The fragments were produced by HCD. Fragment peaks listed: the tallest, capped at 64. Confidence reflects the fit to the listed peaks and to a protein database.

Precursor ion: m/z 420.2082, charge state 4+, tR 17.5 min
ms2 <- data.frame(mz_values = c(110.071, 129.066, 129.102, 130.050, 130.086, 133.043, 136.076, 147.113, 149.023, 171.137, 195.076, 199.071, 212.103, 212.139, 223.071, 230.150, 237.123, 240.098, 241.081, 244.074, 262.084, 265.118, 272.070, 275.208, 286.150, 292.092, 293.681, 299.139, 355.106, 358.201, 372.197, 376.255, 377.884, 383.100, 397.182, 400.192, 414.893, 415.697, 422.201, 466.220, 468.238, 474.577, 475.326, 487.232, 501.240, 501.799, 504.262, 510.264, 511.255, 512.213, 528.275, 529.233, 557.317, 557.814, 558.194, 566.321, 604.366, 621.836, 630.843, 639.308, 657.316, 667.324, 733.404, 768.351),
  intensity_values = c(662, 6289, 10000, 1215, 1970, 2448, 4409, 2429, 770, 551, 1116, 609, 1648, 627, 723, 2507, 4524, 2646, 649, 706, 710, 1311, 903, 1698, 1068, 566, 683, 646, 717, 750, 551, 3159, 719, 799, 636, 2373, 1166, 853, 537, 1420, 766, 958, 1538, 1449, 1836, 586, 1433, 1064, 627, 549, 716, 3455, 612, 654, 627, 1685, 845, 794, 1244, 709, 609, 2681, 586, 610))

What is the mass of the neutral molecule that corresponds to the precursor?
Multiplying (m/z − 1.00728) by 4 gives a neutral mass of 1676.804 Da.

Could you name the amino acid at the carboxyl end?
Lysine, written K.

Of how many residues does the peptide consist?
It contains 13 residues.

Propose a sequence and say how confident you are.
EQC[Carbamidomethyl]EERIEEVTKK
Chance of being right: 99%

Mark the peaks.
129.102 y1-18, 130.086 y1-17, 133.043 immonium C(cam), 147.113 y1, 240.098 b2-18, 241.081 b2-17, 275.208 y2, 293.681 y5-18(2+), 358.201 y6-18(2+), 376.255 y3, 377.884 y9(3+), 475.326 y4, 501.799 y8(2+), 528.275 int(EERI), 557.317 y9-18(2+), 557.814 y9-17(2+), 566.321 y9(2+), 604.366 y5, 621.836 y10-18(2+), 630.843 y10(2+), 733.404 y6

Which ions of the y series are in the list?
y1, y2, y3, y4, y5, y6, y8, y9 and y10.

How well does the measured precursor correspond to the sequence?
m/z (calc) = 420.2083; error = -0.2 ppm.

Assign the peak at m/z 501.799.
At m/z 501.799 the ion is y8(2+), which denotes the last 8 residues (RIEEVTKK), charge 2+.

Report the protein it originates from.
Golgi membrane protein 1 (GOLM1, Q8NBJ4), residues 168 to 180.